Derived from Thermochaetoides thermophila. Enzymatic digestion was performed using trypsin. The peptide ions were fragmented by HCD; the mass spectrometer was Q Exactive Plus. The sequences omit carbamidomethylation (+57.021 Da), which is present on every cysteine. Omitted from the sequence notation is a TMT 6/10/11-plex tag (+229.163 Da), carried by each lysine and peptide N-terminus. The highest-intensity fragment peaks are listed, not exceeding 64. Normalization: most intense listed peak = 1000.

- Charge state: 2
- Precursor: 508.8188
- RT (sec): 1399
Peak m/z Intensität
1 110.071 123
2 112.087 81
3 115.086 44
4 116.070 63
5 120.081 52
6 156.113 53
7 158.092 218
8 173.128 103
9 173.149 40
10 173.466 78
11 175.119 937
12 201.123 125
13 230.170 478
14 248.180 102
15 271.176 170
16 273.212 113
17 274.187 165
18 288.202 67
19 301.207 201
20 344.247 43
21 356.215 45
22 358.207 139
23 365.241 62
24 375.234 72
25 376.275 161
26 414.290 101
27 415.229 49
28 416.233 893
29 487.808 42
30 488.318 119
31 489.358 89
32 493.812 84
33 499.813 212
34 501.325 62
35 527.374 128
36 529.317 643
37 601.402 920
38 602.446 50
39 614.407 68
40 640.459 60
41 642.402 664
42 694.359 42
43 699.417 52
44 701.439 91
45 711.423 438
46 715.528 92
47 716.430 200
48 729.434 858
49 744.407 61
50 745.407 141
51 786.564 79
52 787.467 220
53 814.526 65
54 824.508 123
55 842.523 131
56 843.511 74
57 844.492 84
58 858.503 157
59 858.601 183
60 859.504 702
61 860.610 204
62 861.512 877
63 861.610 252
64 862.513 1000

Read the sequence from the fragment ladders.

Charge 2+ and m/z 508.8188 put the neutral mass of the precursor at 1015.623 Da.

y series | from C-terminus | start H2O + H+ (19.018):
y1 175.119: +156.101 = R
y2 288.202: +113.083 = L/I
y3 375.234: +87.032 = S
y4 488.318: +113.084 = L/I
y5 601.402: +113.084 = L/I
y6 716.430: +115.028 = D
From the last y ion to the intact peptide (MH+): 300.20 = A with the terminal +229.16

For the b series, read from the N-terminus and start from a proton (1.007):
b1 301.207: +300.200 = A with the terminal +229.16
b2 416.233: +115.026 = D
b3 529.317: +113.084 = L/I
b4 642.402: +113.085 = L/I
b5 729.434: +87.032 = S
b6 842.523: +113.089 = L/I
Difference between MH+ less water and the last b ion: 156.10 = R

Answer: the peptide is ADILSLR, with calculated mass 1015.623 Da. The mass differences alone cannot distinguish L from I.

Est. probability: 99%
Peak identities: 112.087 = imm R-NH3; 158.092 = y1-NH3; 173.128 = internal LS-CO; 175.119 = y1; 201.123 = internal LS; 230.170 = cleaved tag; 271.176 = y2-NH3; 273.212 = a1; 288.202 = y2; 301.207 = b1; 358.207 = y3-NH3; 375.234 = y3; 416.233 = b2; 488.318 = y4; 499.813 = prec-H2O++; 501.325 = a3; 529.317 = b3; 601.402 = y5; 614.407 = a4; 642.402 = b4; 701.439 = a5; 711.423 = b5-H2O; 716.430 = y6; 729.434 = b5; 814.526 = a6; 824.508 = b6-H2O; 842.523 = b6